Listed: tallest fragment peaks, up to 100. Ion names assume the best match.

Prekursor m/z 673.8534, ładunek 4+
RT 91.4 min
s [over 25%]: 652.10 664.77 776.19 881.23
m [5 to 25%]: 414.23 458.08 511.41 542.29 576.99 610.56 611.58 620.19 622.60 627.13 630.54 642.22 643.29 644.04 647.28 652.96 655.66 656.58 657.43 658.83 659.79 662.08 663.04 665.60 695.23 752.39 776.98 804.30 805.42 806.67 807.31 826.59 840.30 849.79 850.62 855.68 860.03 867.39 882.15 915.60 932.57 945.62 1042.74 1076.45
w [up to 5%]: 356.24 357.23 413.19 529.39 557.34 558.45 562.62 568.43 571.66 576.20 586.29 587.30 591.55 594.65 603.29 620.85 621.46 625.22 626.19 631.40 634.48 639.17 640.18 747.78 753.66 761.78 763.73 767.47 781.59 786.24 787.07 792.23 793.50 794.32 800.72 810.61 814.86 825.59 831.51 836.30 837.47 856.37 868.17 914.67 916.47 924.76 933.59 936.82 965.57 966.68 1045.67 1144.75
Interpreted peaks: 542.29 = y4+ | 804.30 = y6+ +FD | 932.57 = y7+ +Q | 1045.67 = y8+ +L | 511.41 = b5+ | 610.56 = b6+ +V | 965.57 = b9+ +PEE | 776.19 = b14++ | 881.23 = b16++ +PL | 630.54 = b17+++ +Q | 849.79 = b22+++ | 915.60 = y7-NH3+ | 611.58 = b6+ M+1 | 805.42 = y6+ M+1 | 916.47 = y7-NH3+ M+1 | 933.59 = y7+ M+1
Plausible peptides: {"AARLVVPEEVRWSGPLQFDHEEK": 0.99}
Elemental formula: C121H186N34O36; Theoretical neutral mass: 2691.3769 Da; Error: +2.8 ppm; Explained intensity: 25%; Bond coverage: 9 of 22; Protein: Isochorismate synthase DhbC (dhbC, P45744); Position in protein: 86-108; Observed mass: 2691.384 Da; Order not shown by the fragments: A1-V5, P7-E9, V10-G14, F18-D19, H20-E22

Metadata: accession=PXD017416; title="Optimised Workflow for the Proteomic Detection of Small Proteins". Sample species: Bacillus subtilis subsp. subtilis str. 168. Recorded for this sample: strain: 168 trp+; material: cells; extract: Lys-C digest; method: LTQ Orbitrap Elite, CID. The data were collected using CID fragmentation. MS2 resolution: low (0.5 m/z tolerance).